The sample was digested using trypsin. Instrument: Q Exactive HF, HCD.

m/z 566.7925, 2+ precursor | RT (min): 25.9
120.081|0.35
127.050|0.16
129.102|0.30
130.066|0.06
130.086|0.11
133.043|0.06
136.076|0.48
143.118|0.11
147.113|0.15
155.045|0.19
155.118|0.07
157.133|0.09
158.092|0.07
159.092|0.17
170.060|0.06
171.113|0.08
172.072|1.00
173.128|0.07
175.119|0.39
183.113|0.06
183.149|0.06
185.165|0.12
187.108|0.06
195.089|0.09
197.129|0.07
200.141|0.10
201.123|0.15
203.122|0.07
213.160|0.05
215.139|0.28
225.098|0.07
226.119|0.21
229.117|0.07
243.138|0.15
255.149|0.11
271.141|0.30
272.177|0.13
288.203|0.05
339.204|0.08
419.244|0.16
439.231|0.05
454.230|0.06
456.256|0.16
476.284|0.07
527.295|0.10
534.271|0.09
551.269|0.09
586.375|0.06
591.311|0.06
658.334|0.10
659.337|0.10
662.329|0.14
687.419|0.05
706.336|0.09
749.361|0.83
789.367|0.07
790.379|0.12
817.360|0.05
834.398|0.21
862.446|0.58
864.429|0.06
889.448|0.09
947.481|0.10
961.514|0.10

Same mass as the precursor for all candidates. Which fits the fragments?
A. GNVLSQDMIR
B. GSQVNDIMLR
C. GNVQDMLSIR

A - GNVLSQDMIR. Matched b and y ions by option: 10 for A, 3 for B and 6 for C.

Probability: 0.99
Interpreted peaks:
175.119	y1 +R
288.203	y2 +I
419.244	y3 +M
534.271	y4 +D
662.329	y5 +Q
749.361	y6 +S
862.446	y7 +L
961.514	y8 +V
172.072	b2 +GN
271.141	b3 +V
158.092	y1-NH3
155.045	b2-NH3
454.230	b5-NH3
173.128	internal LS-CO
183.113	internal LS-H2O
185.165	internal VL-CO
201.123	internal LS
213.160	internal VL